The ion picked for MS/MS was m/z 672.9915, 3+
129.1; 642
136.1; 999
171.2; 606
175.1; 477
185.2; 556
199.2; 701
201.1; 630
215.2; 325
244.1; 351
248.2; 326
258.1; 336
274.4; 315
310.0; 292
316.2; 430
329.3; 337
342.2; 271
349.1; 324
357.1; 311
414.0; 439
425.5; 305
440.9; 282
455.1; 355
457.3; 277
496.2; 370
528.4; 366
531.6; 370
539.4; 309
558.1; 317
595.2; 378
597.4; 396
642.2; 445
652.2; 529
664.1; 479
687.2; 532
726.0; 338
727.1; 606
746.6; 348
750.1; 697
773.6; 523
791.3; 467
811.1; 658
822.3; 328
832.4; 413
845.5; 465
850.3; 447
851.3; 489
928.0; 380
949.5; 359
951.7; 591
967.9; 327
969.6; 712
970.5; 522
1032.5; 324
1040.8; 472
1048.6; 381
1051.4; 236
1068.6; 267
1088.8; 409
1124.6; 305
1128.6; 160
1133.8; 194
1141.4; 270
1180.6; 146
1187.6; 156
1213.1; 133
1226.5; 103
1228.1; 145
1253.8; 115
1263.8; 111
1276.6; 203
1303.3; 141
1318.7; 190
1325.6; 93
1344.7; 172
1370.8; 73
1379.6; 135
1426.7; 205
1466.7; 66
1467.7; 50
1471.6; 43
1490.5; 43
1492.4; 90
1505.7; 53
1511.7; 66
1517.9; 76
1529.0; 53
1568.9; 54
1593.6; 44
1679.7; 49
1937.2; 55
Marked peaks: 248.2 = y2 +TK | 349.1 = y3 +T | 175.1 = y3^2 | 496.2 = y4 +F | 595.2 = y5 +V | 652.2 = y6 +G | 969.6 = y9 +EST | 1068.6 = y10 +V | 244.1 = b2 +WG | 558.1 = b6 | 687.2 = b7 +E | 850.3 = b8 +Y | 949.5 = b9 +V | 1048.6 = b10 +V | 129.1 = y1-18 | 136.1 = imm(Y) | 970.5 = y9 13C
Leading candidate: WGDAGAEYVVESTGVFTTK (99%)
Modified residues: none | Formula: C91H133N21O31 | Monoisotopic mass: 2015.9476 Da | Mass error: +2.5 ppm | Bonds covered: 11 of 18 | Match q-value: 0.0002 | Source protein: Glyceraldehyde-3-phosphate dehydrogenase (gapdh.L, Q8AY70) | Measured neutral mass: 2015.953 Da | Order taken from the database: W1-G2, D3-A6, E11-T13, T18-K19

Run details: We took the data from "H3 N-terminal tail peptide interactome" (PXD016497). The biological material was derived from Xenopus laevis. Experimental condition: material: egg extract; extract: biotinylated H3.3 N-terminal tail peptide pull-down, streptavidin beads. Digested with trypsin. MS/MS on Orbitrap Fusion, fragmentation by HCD. MS2 resolution: low (0.5 m/z tolerance).